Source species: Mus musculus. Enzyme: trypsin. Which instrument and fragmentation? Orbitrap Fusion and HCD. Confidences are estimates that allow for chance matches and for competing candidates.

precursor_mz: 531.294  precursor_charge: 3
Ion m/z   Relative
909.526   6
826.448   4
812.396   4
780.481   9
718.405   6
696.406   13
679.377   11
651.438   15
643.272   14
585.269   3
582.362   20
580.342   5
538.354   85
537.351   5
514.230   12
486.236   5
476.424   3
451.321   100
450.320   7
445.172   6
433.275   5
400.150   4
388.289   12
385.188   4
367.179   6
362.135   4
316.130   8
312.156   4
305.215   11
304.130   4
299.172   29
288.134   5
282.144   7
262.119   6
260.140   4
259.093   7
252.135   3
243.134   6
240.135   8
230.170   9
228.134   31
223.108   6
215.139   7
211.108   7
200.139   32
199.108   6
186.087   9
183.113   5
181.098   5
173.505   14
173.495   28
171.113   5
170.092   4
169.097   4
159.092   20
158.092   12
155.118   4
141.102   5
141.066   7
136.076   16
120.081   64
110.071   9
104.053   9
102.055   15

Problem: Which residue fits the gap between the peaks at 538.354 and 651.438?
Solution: Taking the difference yields 113.084, in agreement with leucine or isoleucine (L/I), residue mass 113.084.

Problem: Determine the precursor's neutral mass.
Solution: 1590.860 Da, obtained as 3 × (m/z − 1.00728).

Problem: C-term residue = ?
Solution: Lysine, symbol K.

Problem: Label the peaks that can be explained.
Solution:
451.321	y1+
538.354	y2+
651.438	y3+
780.481	y4+
909.526	y5+
228.134	b2+
299.172	b3+
812.396	b7+
211.108	b2-NH3+
282.144	b3-NH3+
200.139	a2+
141.102	int. AP-CO
169.097	int. AP
171.113	int. PT-CO
181.098	int. PT-H2O
199.108	int. PT
215.139	int. EL-CO
243.134	int. EL
259.093	int. EE
260.140	int. TW-CO
288.134	int. TW
316.130	int. WE
367.179	int. PTW-H2O
385.188	int. PTW
445.172	int. WEE
514.230	int. PTWE
643.272	int. PTWEE
102.055	Imm-E
159.092	Imm-W
305.215	cleaved tag

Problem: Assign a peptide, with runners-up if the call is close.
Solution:
- NLAPTWEELSK(+304.21) [0.99]

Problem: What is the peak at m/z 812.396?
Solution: The peak at m/z 812.396 is the ion b7+, which here means the first 7 residues (NLAPTWE), charge 1+.